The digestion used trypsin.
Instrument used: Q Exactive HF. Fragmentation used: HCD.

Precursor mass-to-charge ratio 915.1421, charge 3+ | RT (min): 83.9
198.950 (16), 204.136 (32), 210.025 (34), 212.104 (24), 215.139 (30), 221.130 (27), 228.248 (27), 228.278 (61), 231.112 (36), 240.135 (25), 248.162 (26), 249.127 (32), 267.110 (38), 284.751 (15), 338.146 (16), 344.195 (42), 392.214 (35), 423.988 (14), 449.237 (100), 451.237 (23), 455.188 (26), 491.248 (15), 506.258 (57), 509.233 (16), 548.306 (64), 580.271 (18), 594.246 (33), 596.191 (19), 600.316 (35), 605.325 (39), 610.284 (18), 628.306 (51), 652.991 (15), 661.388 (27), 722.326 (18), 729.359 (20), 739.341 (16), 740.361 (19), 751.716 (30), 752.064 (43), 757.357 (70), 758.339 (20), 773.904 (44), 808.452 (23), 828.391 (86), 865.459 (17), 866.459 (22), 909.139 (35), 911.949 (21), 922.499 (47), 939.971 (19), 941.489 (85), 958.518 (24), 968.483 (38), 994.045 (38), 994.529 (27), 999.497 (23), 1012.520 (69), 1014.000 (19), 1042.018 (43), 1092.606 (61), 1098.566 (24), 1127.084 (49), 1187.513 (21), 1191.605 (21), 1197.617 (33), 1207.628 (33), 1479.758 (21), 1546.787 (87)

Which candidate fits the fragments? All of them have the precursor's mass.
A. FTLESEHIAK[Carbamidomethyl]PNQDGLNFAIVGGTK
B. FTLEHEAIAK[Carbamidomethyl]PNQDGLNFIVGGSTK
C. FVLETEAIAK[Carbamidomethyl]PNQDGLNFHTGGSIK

B; FTLEHEAIAK[Carbamidomethyl]PNQDGLNFIVGGSTK. In terms of matched b and y ions, the counts are 5 for A, 27 for B and 0 for C.

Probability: 0.90
Assigned peaks: 212.104 internal PN; 215.139 internal TL; 221.130 a2; 231.112 b2-H2O; 248.162 y2; 249.127 b2; 267.110 internal EH; 338.146 internal HEA; 344.195 b3-H2O; 392.214 y4; 449.237 y5; 455.188 internal PNQD; 491.248 b4; 509.233 internal LEHE; 548.306 y6; 600.316 a5; 628.306 b5; 661.388 y7; 729.359 a6; 739.341 b6-H2O; 757.357 b6; 773.904 y15++; 808.452 y8; 828.391 b7; 866.459 y16++; 909.139 precursor-H2O+++; 922.499 y9; 941.489 b8; 958.518 y18++; 968.483 b17++; 994.045 y19++; 1012.520 b9; 1042.018 b18++; 1092.606 y11; 1098.566 b19++; 1127.084 y21++; 1191.605 y22++; 1197.617 b10; 1207.628 y12; 1546.787 y15